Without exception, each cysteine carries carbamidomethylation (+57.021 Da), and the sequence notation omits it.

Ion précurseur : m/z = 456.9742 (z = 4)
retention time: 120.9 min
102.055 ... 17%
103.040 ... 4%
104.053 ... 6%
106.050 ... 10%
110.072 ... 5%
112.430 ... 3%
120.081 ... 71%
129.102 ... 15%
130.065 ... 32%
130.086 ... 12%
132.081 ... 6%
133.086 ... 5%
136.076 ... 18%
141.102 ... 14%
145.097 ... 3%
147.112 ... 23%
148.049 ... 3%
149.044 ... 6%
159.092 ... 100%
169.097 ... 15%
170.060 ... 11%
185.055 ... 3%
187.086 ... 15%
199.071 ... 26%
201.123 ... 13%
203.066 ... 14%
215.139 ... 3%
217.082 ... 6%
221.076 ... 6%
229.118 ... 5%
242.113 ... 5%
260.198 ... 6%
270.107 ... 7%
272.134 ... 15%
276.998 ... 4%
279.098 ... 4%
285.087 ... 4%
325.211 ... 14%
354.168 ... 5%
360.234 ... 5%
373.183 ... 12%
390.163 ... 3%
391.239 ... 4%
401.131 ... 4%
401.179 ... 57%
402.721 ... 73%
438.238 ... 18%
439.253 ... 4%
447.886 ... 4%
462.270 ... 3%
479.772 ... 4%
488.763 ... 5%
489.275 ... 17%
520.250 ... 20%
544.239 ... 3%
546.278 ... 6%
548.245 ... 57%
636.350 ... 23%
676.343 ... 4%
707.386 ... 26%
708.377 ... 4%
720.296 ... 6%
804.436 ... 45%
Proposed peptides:
1. RDEFWDTAPAFEGRK | confident
PTMs: none
Chemical formula: C82H117N23O25
Monoisotopic mass: 1823.8591 Da
Intensity explained: 72%
Backbone bonds with an ion: 12 of 14
Peak labels:
mz,ion
102.06,imm. E
120.08,imm. F
129.10,y1-H2O
130.09,y1-NH3
141.10,int. AP-CO
147.11,y1
159.09,imm. W
169.10,int. AP
199.07,int. DT-H2O
217.08,int. DT
272.13,b2
360.23,y3
373.18,a3
401.18,b3
402.72,y7++
438.24,y8++
488.76,y9++
489.28,y4
520.25,a4
546.28,y10++
548.25,b4
636.35,y5
707.39,y6
804.44,y7

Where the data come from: The sample was obtained from Homo sapiens. Conditions of this sample: material: colorectal tissue, microdissected cells (FFPE); clinical group: cancer. Digestion enzyme: trypsin. Ions fragmented via HCD.